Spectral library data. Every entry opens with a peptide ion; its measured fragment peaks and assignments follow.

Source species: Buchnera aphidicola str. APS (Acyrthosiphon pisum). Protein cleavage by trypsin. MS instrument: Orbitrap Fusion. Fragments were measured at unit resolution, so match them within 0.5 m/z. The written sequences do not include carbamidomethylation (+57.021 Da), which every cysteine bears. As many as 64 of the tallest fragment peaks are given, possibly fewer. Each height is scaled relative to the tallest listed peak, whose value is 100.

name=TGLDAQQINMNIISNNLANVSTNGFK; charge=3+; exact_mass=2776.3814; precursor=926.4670
M/Z;I;annotation
120.1;37;Imm-F
129.1;29;y1-H2O
147.2;33;y1
183.2;27;
186.1;31;
199.1;26;
201.2;26;
215.2;24;
228.2;44;
229.2;23;
301.0;49;
316.3;32;
342.2;28;
351.2;39;y3
357.2;26;
387.2;29;b4
412.1;27;
429.3;33;
430.3;24;
448.1;23;
466.2;47;
473.3;34;
542.5;24;
552.5;25;
567.3;29;
568.4;35;
569.3;29;
585.4;26;
586.3;45;b6
601.2;36;
650.5;40;
653.4;28;y6
654.3;100;
655.3;30;
659.5;33;
696.5;23;
697.5;25;
714.6;27;
735.5;26;y7-NH3
752.6;24;y7
753.4;25;
827.5;54;b8
828.5;27;b8 13C
859.6;41;
866.5;31;y8
867.5;52;
868.4;35;
877.8;25;
921.6;24;
937.5;35;y9
938.5;96;
939.7;46;
941.7;25;
959.4;25;
987.6;36;
1051.5;31;
1058.7;23;
1059.7;32;
1072.5;32;b10
1186.6;36;b11
1187.6;26;b11 13C
1274.7;24;
1275.8;45;
1366.8;25;
//
Certainty: 98%

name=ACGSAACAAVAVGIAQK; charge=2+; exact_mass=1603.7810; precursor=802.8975
M/Z;I;annotation
129.0;100;
130.1;40;
133.1;35;
136.1;41;
147.1;26;y1
173.0;38;
175.1;40;
185.2;43;
197.1;36;
198.1;41;
204.3;30;a2
227.2;30;
228.2;25;
229.1;31;
232.1;55;b2
243.1;35;
258.1;38;
260.2;32;
287.1;30;
303.2;25;
313.2;30;
339.2;31;
340.1;35;
341.1;30;
346.3;50;y3
359.2;27;b4-NH3
373.2;48;
384.2;27;
455.3;37;
459.4;30;y4
464.5;29;y10²⁺
469.4;27;
473.3;25;
501.6;27;
516.4;66;y5
517.3;40;
518.3;32;
544.3;46;y11²⁺
584.2;30;
613.0;44;
615.3;53;
616.3;42;
629.6;25;
632.5;25;
660.4;30;b7-H2O
667.6;28;
686.5;55;y7
687.5;38;
722.5;26;
725.7;33;
743.5;27;
760.0;34;
767.6;40;y16²⁺
785.4;37;y8
793.7;32;parent-H2O²⁺
794.5;37;
856.6;50;y9
881.9;26;
927.7;37;y10
941.5;26;
1087.7;45;y11
1088.7;34;y11 13C
1158.7;43;y12
1159.7;34;y12 13C
//
Certainty: 99%

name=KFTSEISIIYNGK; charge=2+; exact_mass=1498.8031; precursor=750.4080
M/Z;I;annotation
120.1;37;Imm-F
129.1;100;y1-H2O
130.2;39;
136.1;53;Imm-Y
147.2;29;y1
157.1;20;
159.1;41;
175.1;41;
185.2;65;
186.1;25;
187.2;31;
199.2;22;
201.2;27;
204.2;21;y2
215.2;36;
228.2;29;
229.2;25;
233.2;37;
244.2;34;
261.2;24;
268.2;24;
273.1;20;
274.2;53;
276.3;33;b2
300.2;26;y3-H2O
301.2;22;
313.4;21;
318.2;36;y3
330.3;21;
331.2;22;
361.3;23;
396.2;19;
399.2;22;
432.2;38;
435.9;21;
464.2;27;b4
465.5;26;
475.3;19;
476.1;20;
481.3;21;y4
503.7;30;
506.0;24;
531.3;26;
534.4;22;
595.6;24;
609.4;20;
622.2;19;
627.6;24;
631.1;30;
634.2;24;
653.9;23;
692.3;19;
706.3;26;b6
732.5;21;
736.3;23;
771.6;33;
794.6;25;y7
834.3;25;
860.5;41;
886.7;21;
891.4;24;
907.5;22;y8
1088.5;83;
1216.7;24;
//
Certainty: 99%